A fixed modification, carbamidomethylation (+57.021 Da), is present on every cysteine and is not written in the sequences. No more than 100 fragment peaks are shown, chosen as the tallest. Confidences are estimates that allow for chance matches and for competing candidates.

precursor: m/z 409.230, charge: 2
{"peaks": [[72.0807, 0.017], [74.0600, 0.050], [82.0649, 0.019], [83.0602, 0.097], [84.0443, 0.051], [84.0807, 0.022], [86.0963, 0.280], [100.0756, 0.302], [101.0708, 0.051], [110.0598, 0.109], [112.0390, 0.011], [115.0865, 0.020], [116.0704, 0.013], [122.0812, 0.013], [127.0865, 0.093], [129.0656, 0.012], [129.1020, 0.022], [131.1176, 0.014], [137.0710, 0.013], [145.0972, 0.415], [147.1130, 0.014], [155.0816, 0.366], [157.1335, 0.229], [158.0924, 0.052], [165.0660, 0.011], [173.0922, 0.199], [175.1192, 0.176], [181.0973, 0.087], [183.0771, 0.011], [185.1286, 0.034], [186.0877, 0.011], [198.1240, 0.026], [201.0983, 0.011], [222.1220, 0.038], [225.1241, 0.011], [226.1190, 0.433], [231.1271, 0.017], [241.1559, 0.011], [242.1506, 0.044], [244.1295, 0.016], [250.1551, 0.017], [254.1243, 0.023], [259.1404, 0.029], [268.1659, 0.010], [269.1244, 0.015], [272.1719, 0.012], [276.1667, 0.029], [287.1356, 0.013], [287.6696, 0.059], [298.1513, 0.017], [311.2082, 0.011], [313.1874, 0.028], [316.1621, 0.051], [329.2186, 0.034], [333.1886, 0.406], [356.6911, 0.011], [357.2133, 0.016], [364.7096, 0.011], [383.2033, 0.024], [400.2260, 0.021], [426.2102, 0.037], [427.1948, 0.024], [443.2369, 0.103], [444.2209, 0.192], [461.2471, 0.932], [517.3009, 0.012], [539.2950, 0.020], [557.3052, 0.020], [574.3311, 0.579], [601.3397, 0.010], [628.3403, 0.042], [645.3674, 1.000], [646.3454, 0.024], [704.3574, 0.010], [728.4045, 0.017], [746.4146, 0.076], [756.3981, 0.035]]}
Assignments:
175.1192	y(1)+
276.1667	y(2)+
333.1886	y(3)+
461.2471	y(4)+
231.1271	y(4)++
574.3311	y(5)+
287.6696	y(5)++
645.3674	y(6)+
746.4146	y(7)+
173.0922	b(2)+
244.1295	b(3)+
357.2133	b(4)+
158.0924	y(1)-NH3+
259.1404	y(2)-NH3+
316.1621	y(3)-NH3+
443.2369	y(4)-H2O+
444.2209	y(4)-NH3+
222.1220	y(4)-H2O++
557.3052	y(5)-NH3+
628.3403	y(6)-NH3+
728.4045	y(7)-H2O+
364.7096	y(7)-H2O++
155.0816	b(2)-H2O+
226.1190	b(3)-H2O+
145.0972	a(2)+
329.2186	a(4)+
400.2260	precursor-H2O++
157.1335	internal AI-CO
185.1286	internal AI
186.0877	internal QG
242.1506	internal IQ
269.1244	internal QGT-H2O
287.1356	internal QGT
313.1874	internal AIQ
74.0600	immonium T
84.0443	immonium Q-NH3
86.0963	immonium L/I
101.0708	immonium Q
Best match: ATAIQGTR
Probability correct: 99%
Modifications: none; Formula: C33H60N12O12; Explained intensity: 83%; Cleavages seen: 7 of 7; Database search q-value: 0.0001; Protein match: ATP-dependent zinc metalloprotease FTSH 12 (KIW84_044279, A0A9D4XHG0); Species: Pisum sativum; Neutral mass: 816.445 Da

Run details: The specimen is from Lathyrus oleraceus. Sample details: material: chloroplast membrane fraction; extract: sucrose gradient membrane fraction, in-gel tryptic digest. enzyme=trypsin. The data come from Orbitrap Eclipse.